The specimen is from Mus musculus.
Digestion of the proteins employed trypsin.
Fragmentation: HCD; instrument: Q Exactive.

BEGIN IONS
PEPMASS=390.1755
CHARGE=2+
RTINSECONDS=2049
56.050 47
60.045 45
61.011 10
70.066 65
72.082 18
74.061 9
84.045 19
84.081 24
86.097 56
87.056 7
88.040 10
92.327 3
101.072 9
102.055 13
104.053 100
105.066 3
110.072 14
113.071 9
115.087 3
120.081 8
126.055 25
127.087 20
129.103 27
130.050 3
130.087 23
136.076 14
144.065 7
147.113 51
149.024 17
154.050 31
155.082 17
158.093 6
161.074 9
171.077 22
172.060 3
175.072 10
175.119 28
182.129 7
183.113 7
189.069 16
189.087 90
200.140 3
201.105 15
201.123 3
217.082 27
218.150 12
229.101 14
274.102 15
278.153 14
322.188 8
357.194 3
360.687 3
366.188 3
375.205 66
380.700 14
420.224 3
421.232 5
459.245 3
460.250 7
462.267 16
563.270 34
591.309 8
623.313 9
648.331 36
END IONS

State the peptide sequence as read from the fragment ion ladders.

The neutral mass is 778.336 Da for the 2+ precursor at m/z 390.1755.

y series, reading in from the C-terminus, initial value water plus a proton (19.018):
y1 147.113: +128.095 = K
y2 278.153: +131.040 = M
y3 375.205: +97.052 = P
y5 563.270: +188.065 = maybe G + M, or S + T; order not shown
From: last y ion; to: whole peptide (MH+); difference: 216.07 = maybe D + T, or E + S; order not shown

Starting from a proton (1.007), the b series reads from the N-terminus:
b2 217.082: +216.075 = maybe D + T, or E + S; order not shown
b3 274.102: +57.020 = G

Joining the ladders at b 274.102 and y 375.205: 131.04 = M

Combined: [216.075 Da]GMPMK. These steps give only the mass of each gap.

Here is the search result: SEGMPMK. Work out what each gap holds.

Gap 216.075 -> SE (216.075)
Its calculated mass is 778.335 Da, and the precursor gives 778.336.

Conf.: 90%
Labelled peaks:
60.045 a1
70.066 P immonium
84.045 E-H2O immonium
84.081 K-NH3 immonium
102.055 E immonium
104.053 M immonium
129.103 y1-H2O
130.087 y1-NH3
147.113 y1
161.074 internal GM-CO
189.069 internal GM
189.087 a2
201.105 internal MP-CO
217.082 b2
229.101 internal MP
274.102 b3
278.153 y2
357.194 y3-H2O
375.205 y3
563.270 y5